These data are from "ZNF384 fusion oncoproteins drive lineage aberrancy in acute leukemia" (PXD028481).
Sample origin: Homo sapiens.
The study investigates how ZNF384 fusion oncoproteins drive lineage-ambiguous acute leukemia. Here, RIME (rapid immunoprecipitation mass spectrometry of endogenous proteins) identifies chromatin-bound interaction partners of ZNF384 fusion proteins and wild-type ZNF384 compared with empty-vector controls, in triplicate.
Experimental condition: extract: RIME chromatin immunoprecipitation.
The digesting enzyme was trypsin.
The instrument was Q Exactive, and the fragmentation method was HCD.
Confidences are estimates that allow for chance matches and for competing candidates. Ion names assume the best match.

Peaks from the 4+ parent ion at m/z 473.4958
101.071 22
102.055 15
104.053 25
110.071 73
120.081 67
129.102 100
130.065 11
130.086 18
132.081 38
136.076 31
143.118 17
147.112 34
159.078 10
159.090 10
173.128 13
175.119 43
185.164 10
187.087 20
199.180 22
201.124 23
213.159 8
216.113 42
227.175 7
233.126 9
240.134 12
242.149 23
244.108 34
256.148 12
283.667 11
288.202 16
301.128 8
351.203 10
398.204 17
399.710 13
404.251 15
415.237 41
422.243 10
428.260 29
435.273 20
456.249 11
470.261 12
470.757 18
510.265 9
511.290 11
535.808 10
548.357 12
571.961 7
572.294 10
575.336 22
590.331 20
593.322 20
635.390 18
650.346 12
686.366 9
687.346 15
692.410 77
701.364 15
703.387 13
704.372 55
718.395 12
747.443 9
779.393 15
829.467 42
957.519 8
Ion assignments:
- 101.071: Imm-Q
- 102.055: Imm-E
- 104.053: Imm-M
- 110.071: Imm-H
- 120.081: Imm-F
- 175.119: y1
- 288.202: y2
- 415.237: y7^2
- 435.273: y3
- 470.261: y8-18^2
- 470.757: y8-17^2
- 535.808: y9^2
- 548.357: y4
- 593.322: y10^2
- 635.390: y5
- 692.410: y6
- 829.467: y7
- 957.519: y8
Interpretation: LKGEMM[Oxidation]DLQHGSLFLR
Confidence: 60%
Alternative assignments: LKGEM[Oxidation]MDLQHGSLFLR - 40%
Same sequence; the site is what is uncertain.
Protein: L-lactate dehydrogenase A chain (LDHA, P00338); Position in protein: 58-73; Precursor neutral mass: 1889.954 Da